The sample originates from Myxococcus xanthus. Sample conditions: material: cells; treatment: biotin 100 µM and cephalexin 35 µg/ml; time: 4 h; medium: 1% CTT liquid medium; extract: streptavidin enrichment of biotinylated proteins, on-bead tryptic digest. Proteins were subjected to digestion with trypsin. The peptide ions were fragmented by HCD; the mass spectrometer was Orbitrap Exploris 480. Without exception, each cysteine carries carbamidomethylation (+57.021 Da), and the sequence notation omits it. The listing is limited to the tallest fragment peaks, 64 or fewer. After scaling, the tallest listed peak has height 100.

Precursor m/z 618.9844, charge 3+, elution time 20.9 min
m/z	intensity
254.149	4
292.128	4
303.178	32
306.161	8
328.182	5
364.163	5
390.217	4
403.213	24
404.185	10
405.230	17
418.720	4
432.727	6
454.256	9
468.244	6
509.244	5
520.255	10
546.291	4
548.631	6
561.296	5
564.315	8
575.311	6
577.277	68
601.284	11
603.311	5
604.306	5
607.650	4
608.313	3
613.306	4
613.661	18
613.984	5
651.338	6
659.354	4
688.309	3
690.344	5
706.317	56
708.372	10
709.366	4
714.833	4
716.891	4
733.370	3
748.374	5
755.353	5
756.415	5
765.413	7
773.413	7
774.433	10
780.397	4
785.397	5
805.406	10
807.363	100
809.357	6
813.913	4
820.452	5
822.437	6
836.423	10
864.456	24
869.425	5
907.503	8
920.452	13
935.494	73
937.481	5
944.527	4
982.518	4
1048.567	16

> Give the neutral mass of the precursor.
Neutral mass = 3 × (m/z − 1.00728) = 1853.931 Da.

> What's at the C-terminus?
R, arginine.

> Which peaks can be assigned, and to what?
- 807.363: y7
- 935.494: b10
- 577.277: y5
- 706.317: y6
- 864.456: b9
- 405.230: y3
- 1048.567: b11
- 920.452: y8
- 520.255: y4
- 708.372: b7
- 805.406: y16-NH3^2
- 404.185: y7^2
- 907.503: a10
- 564.315: b5
- 306.161: y2
- 651.338: b6
- 468.244: b10^2
- 432.727: b9^2
- 575.311: b12^2
- 869.425: y17-H2O^2
- 328.182: b3
- 690.344: b7-H2O
- 613.306: precursor-NH3^3
- 813.913: y16^2
- 659.354: b14-H2O^2
- 688.309: y6-H2O

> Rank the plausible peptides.
VEVVHSGVGAITEGDVMR
Assignment confidence: confident, 99%
Alternatives: none

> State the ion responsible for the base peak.
Peak at m/z 807.363, assigned y7: the last 7 residues (TEGDVMR), charge 1+.

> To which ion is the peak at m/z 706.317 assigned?
The ion at m/z 706.317 is y6, corresponding to the last 6 residues (EGDVMR), charge 1+.

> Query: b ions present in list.
b3, b5, b6, b7, b9, b10, b11 and b12.

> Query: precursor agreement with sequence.
We calculate m/z 618.9841, so the error is +0.4 ppm.